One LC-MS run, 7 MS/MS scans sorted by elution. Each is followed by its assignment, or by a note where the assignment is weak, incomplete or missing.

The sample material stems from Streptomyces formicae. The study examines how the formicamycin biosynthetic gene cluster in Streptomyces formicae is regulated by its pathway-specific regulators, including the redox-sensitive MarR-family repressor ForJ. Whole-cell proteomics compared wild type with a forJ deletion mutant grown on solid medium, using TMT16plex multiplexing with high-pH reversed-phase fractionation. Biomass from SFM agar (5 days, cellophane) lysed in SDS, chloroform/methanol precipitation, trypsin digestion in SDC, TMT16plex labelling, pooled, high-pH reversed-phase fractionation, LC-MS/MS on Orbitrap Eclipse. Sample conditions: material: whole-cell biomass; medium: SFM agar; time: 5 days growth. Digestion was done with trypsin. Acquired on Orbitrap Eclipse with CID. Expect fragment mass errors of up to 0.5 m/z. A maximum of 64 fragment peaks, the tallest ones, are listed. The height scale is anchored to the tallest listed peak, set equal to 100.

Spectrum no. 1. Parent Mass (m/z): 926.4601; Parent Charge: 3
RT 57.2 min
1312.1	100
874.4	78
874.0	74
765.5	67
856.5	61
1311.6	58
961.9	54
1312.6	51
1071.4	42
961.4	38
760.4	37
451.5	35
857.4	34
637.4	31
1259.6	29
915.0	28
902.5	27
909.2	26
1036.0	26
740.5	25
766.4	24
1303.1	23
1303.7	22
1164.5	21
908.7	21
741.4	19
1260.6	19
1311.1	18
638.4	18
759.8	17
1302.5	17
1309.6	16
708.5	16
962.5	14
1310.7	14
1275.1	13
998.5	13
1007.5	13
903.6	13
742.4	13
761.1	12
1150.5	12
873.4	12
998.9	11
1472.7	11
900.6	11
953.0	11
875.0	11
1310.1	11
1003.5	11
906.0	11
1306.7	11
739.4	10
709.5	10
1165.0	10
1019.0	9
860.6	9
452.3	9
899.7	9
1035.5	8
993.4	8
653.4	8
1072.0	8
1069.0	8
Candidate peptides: {"(tmtpro)-SSYVN(deam)GSSGDNVNSTTHGAWK(tmtpro)": "95%"}
PTMs: a TMTpro tag on the N-terminus, deamidation on N5 and a TMTpro tag on K21
Molecular formula: C106[13C]14H183N29[15N]4O42
Calculated monoisotopic mass: 2776.3549 Da
Mass error: +1.3 ppm
Share of listed intensity explained: 39%
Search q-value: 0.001
Explained peaks: y2 +WK(tmtpro) 637.4, y3 +A 708.5, y4 +G 765.5, y5 +H 902.5, y6 +T 1003.5, y9²⁺ +NST 653.4, y11²⁺ +NV 759.8, y16²⁺ 961.9, y17²⁺ +N(deam) 1019.0, y18²⁺ +V 1069.0, y19²⁺ +Y 1150.5, b5 856.5, b10 1259.6, b12 +NV 1472.7, b17²⁺ 1007.5, b18²⁺ +G 1036.0, b19²⁺ +A 1071.4, b20²⁺ +W 1164.5, y1 or a2 451.5, y4+i 766.4, b5+i 857.4, y5+i 903.6, b10+i 1260.6

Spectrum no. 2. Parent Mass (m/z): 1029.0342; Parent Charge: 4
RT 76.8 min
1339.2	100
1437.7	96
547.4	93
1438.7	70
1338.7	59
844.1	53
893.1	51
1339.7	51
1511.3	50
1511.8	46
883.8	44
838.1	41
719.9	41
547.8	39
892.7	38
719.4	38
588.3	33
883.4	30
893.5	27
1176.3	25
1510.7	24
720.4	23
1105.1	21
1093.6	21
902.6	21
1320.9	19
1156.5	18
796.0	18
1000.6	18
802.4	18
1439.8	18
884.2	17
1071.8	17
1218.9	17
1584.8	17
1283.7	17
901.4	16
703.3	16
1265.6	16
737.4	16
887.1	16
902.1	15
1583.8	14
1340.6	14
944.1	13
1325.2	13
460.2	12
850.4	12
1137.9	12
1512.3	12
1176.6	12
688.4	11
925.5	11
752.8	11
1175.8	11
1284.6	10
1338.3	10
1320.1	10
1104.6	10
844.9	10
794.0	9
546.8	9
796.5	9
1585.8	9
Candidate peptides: {"(tmtpro)-SK(tmtpro)PGDPALVLTN(deam)GHC(cam)VESGFPGPGEVVVDQPSTR": "85%"}
PTMs: a TMTpro tag on the N-terminus, a TMTpro tag on K2, deamidation on N12 and carbamidomethylation on C15
Molecular formula: C167[13C]14H288N44[15N]4O58S
Calculated monoisotopic mass: 4112.1134 Da
Mass error: -1.4 ppm
Share of listed intensity explained: 57%
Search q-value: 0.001
Explained peaks: y4 460.2, y5 +Q 588.3, y6 +D 703.3, y7 +V 802.4, y8 +V 901.4, y9 +V 1000.6, y12 +PGE 1283.7, y14 +PG 1437.7, y14²⁺ 719.4, y15 +F 1584.8, y22²⁺ 1156.5, y25²⁺ +LTN(deam) 1320.9, y29²⁺ 1510.7, b5 1093.6, b5²⁺ 547.4, b9²⁺ 737.4, b10²⁺ +L 794.0, b12²⁺ +TN(deam) 902.1, b17³⁺ 796.0, b19³⁺ +SG 844.1, b20²⁺ +F 1339.2, b20³⁺ 893.1, b21³⁺ +P 925.5, b26³⁺ 1071.8, b28³⁺ +VV 1137.9, b29³⁺ +D 1176.3, b30³⁺ +Q 1218.9, y8-H2O 883.4, a2 796.5, y12-H2O or b19²⁺ 1265.6, y12+i 1284.6, y14+i 1438.7, y15+i 1585.8

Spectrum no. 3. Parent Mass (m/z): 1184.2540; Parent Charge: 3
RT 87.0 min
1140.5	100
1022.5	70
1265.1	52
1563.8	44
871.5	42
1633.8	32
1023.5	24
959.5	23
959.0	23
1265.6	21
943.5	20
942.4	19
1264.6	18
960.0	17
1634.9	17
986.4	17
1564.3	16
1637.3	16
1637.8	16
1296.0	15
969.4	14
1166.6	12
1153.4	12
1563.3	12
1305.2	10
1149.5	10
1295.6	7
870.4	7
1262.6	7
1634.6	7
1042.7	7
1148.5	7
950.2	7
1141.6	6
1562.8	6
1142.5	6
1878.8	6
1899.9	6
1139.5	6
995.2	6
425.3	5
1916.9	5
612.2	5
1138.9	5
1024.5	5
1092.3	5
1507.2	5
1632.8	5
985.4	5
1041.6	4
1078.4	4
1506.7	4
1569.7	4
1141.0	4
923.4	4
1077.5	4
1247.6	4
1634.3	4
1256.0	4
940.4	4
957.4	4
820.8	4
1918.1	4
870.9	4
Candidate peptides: {"(tmtpro)-DTEC(cam)LVPQDSLAPGGSGAYGGATVPHAVIFTTG at M+1": "90%"}
PTMs: a TMTpro tag on the N-terminus and carbamidomethylation on C4
Molecular formula: C149[13C]7H242N38[15N]2O52S
Calculated monoisotopic mass: 3548.7418 Da
Share of listed intensity explained: 48%
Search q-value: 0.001
Explained peaks: y4 425.3, y9 942.4, y10 +V 1041.6, y21 1916.9, y21²⁺ 959.5, y27²⁺ 1264.6, b5 923.4, b6 +V 1022.5, b8 +PQ 1247.6, b11 +DSL 1562.8, b12 +A 1633.8, b20²⁺ 1140.5, b29²⁺ 1563.8, b30²⁺ +F 1637.3, y21-H2O²⁺ 950.2, y22-H2O²⁺ 985.4, b24-H2O²⁺ 1295.6, b17-H2O²⁺ or b17-NH3²⁺ 986.4, b6+i 1023.5, y21+i 1918.1

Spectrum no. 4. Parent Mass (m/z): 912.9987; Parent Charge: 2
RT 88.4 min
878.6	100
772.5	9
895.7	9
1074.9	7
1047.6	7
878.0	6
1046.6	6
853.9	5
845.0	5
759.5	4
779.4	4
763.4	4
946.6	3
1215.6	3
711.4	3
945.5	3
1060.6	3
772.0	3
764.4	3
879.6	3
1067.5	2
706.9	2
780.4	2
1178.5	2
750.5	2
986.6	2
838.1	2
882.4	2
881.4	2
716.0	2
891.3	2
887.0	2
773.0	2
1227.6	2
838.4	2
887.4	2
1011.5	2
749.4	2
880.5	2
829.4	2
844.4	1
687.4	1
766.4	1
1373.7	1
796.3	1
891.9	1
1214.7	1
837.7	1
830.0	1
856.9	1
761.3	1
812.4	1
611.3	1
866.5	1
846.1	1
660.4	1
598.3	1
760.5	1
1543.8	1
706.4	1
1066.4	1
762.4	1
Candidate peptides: {"(tmtpro)-LELVGETPAGTGIYT": "85%"}
PTMs: a TMTpro tag on the N-terminus
Molecular formula: C76[13C]7H134N16[15N]2O27
Calculated monoisotopic mass: 1823.9841 Da
Mass error: -0.7 ppm
Share of listed intensity explained: 8%
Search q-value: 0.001
Explained peaks: y8 779.4, b4 759.5, b6 +GE 945.5, b7 +T 1046.6, b4+i 760.5, y8+i 780.4

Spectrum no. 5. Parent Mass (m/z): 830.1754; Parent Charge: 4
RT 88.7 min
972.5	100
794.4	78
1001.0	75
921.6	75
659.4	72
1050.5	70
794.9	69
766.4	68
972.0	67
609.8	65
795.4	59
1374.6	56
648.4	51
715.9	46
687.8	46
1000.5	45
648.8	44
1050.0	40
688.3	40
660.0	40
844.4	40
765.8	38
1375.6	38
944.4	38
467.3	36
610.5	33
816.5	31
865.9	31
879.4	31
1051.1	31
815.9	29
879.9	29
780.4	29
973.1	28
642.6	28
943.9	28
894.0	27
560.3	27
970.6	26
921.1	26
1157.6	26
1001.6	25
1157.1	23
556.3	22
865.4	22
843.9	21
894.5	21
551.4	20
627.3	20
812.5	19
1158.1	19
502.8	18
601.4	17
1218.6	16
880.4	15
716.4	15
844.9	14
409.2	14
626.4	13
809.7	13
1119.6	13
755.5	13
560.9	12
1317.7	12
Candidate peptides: {"(tmtpro)-ELTGGNGADVVIEAVGRPETYEQAFYAR at M+1": "99%"}
PTMs: a TMTpro tag on the N-terminus
Molecular formula: C140[13C]7H227N37[15N]2O48
Calculated monoisotopic mass: 3315.6696 Da
Share of listed intensity explained: 34%
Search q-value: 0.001
Explained peaks: y3 +YAR 409.2, y4 +F 556.3, y5 +A 627.3, y6 +Q 755.5, y11 1374.6, y13²⁺ +GR 794.4, y14²⁺ +V 844.4, y15²⁺ +A 879.4, y16²⁺ +E 944.4, y17²⁺ +I 1000.5, y18²⁺ +V 1050.5, y20²⁺ +DV 1157.1, b3 +(tmtpro)-ELT 648.4, b9 1119.6, b10 +V 1218.6, b11 +V 1317.7, b14²⁺ +IEA 815.9, b15²⁺ +V 865.9, b16²⁺ +G 894.0, b17²⁺ +R 972.5, y11+i 1375.6

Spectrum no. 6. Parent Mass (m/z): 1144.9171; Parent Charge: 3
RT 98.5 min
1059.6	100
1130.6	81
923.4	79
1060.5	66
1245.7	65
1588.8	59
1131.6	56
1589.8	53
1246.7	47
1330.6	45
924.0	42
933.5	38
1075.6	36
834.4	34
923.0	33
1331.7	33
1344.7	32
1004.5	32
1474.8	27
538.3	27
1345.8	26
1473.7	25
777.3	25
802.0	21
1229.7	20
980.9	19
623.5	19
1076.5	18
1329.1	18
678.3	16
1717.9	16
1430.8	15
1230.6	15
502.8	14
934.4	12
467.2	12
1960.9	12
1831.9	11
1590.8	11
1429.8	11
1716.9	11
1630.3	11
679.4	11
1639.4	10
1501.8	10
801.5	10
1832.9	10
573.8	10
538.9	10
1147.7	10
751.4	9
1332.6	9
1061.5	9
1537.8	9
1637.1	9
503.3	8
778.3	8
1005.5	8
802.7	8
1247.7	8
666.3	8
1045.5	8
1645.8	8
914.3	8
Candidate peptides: {"(tmtpro)-EDIDGVAAAVVEN(deam)GADTAVTVAPFHGFIWR": "70%"}
Explained peaks: y5 678.3, y8 +PFH 1059.6, y9 +A 1130.6, y10 +V 1229.7, y11 +T 1330.6, y12 +V 1429.8, y14²⁺ +TA 801.5, y17²⁺ +GAD 923.4, y18²⁺ +N(deam) 980.9, y19²⁺ +E 1045.5, y26²⁺ 1329.1, b4 777.3, b5 +G 834.4, b6 +V 933.5, b6²⁺ 467.2, b7 +A 1004.5, b7²⁺ 502.8, b8 +A 1075.6, b8²⁺ 538.3, b9²⁺ +A 573.8, b10 +V 1245.7, b10²⁺ 623.5, b11 +V 1344.7, b12 +E 1473.7, b13 +N(deam) 1588.8, b14 +G 1645.8, b16 +AD 1831.9, b29²⁺ 1630.3, y15 or b15 1716.9, b4+i 778.3, b6+i 934.4, b7+i 1005.5, y8+i 1060.5, b8+i 1076.5, y9+i 1131.6, y10+i 1230.6, b10+i 1246.7, y11+i 1331.7, b11+i 1345.8, b12+i 1474.8, b13+i 1589.8, b16+i 1832.9

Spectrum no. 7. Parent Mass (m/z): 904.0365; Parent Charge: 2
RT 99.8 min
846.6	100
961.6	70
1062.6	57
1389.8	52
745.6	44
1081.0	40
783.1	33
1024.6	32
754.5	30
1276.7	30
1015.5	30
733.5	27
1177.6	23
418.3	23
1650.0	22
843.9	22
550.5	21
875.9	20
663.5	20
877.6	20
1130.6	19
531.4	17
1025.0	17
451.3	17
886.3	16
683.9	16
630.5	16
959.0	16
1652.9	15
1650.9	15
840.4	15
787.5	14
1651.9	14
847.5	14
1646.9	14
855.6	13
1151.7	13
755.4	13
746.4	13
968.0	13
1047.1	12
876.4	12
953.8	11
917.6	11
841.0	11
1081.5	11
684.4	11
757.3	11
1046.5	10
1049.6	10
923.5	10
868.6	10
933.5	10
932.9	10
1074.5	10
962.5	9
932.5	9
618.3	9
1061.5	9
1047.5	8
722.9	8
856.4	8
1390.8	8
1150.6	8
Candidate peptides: {"(tmtpro)-IIVDTDGALILGFR": "75%"}
Explained peaks: y10 1062.6, y11 +D 1177.6, y12 +V 1276.7, y13 +I 1389.8, b1 +(tmtpro)-I 418.3, b2 +I 531.4, b3 +V 630.5, b4 +D 745.6, a6 933.5, y8 or b5 846.6, y9 or b6 961.6, b4+i 746.4, y13+i 1390.8